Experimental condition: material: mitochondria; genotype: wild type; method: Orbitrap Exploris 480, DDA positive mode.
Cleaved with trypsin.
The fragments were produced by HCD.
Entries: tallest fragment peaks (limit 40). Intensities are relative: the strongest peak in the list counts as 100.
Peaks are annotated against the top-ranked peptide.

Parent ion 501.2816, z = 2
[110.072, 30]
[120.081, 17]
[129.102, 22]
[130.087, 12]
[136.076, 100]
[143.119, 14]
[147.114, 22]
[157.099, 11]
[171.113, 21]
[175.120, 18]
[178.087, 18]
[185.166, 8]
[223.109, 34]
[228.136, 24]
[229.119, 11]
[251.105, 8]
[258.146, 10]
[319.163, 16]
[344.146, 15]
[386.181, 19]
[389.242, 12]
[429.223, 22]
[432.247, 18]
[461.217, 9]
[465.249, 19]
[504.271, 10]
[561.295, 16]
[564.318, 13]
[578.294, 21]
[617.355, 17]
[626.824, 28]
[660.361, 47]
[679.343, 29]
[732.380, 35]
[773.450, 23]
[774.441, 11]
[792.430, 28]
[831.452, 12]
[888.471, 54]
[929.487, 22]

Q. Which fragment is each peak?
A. 147.114 (y1 +K) | 389.242 (y3 +LE) | 504.271 (y4 +D) | 617.355 (y5 +L) | 732.380 (y6 +D) | 831.452 (y7 +V) | 888.471 (y8 +G) | 171.113 (b2 +LG) | 129.102 (y1-H2O) | 130.087 (y1-NH3) | 258.146 (y2-H2O) | 143.119 (a2) | 344.146 (internal DLD)

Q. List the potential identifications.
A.
- LGVDLDLEK	high, 99%
Likely co-fragmented peptide: GGLIVELGDK (2+, m/z 500.79): 228.136 (b3) | 319.163 (y3) | 432.247 (y4) | 561.295 (y5) | 660.361 (y6) | 773.450 (y7)